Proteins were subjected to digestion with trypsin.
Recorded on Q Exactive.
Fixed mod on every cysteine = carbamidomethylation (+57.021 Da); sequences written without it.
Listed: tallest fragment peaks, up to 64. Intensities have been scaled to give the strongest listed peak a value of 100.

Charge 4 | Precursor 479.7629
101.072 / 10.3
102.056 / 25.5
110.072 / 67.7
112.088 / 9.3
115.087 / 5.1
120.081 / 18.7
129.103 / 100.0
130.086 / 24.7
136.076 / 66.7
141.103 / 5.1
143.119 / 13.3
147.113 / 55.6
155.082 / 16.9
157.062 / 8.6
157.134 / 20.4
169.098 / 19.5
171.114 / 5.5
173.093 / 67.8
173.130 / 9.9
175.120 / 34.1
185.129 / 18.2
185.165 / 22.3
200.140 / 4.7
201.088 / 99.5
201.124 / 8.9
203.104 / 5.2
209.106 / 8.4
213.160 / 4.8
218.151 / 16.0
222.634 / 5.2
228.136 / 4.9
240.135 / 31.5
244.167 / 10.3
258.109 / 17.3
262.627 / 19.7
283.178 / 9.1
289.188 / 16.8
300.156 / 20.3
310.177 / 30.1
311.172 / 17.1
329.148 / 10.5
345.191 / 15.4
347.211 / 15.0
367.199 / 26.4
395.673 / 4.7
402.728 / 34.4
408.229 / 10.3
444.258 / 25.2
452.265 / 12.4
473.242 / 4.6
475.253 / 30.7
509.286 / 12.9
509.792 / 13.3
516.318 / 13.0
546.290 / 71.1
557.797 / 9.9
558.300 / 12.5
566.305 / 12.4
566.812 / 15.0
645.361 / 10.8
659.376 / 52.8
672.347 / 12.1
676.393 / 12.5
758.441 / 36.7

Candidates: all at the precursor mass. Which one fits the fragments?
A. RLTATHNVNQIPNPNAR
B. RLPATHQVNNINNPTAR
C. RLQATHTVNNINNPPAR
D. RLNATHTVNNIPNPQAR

RLPATHQVNNINNPTAR (B).

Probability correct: 0.99
Ion assignments: y(1) = 175.12 | y(3) = 347.21 | y(4) = 444.26 | y(4)(2+) = 222.63 | y(5) = 558.30 | y(6) = 672.35 | b(6) = 676.39 | b(7)(2+) = 402.73 | b(8)(2+) = 452.27 | b(9)(2+) = 509.29 | b(10)(2+) = 566.31 | b(6)-17 = 659.38 | b(10)-17(2+) = 557.80 | immonium Q = 101.07 | immonium H = 110.07 | immonium R-17 = 112.09 | b(9)(2+) M+1 = 509.79 | b(10)(2+) M+1 = 566.81